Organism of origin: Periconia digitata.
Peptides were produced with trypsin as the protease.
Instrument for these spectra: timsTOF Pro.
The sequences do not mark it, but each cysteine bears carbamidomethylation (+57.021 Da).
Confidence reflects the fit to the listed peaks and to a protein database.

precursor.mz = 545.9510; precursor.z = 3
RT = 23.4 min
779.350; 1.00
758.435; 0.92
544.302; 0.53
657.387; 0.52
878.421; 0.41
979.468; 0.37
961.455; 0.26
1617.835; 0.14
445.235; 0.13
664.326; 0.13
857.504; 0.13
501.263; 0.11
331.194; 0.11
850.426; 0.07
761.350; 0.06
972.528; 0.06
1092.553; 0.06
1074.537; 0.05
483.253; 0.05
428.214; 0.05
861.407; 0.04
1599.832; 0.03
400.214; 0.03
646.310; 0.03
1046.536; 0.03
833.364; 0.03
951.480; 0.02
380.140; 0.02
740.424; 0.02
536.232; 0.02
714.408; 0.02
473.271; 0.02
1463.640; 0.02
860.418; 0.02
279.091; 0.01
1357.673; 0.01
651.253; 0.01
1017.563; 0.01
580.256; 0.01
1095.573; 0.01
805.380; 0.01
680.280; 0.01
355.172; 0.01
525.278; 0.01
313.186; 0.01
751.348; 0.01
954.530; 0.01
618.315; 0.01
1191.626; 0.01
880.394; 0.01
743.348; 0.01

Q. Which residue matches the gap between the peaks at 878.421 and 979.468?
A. The separation is 101.047, consistent with threonine (T) at residue mass 101.048.

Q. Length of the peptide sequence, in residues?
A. The peptide is 15 residues long.

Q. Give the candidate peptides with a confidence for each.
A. KDGVTYDVTLVNPSK - firm

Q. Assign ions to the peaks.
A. 313.19 -> y3-H2O; 331.19 -> y3; 380.14 -> internal-TYD; 400.21 -> b4; 428.21 -> y4-NH3; 445.24 -> y4; 473.27 -> a5; 483.25 -> b5-H2O; 501.26 -> b5; 544.30 -> y5; 646.31 -> b6-H2O; 657.39 -> y6; 664.33 -> b6; 740.42 -> y7-H2O; 758.44 -> y7; 761.35 -> b7-H2O; 779.35 -> b7; 850.43 -> a8; 857.50 -> y8; 860.42 -> b8-H2O; 878.42 -> b8; 954.53 -> y9-H2O; 961.46 -> b9-H2O; 972.53 -> y9; 979.47 -> b9; 1074.54 -> b10-H2O; 1092.55 -> b10; 1191.63 -> b11

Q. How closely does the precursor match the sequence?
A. Error in ppm: -12.4 (calculated m/z 545.9578).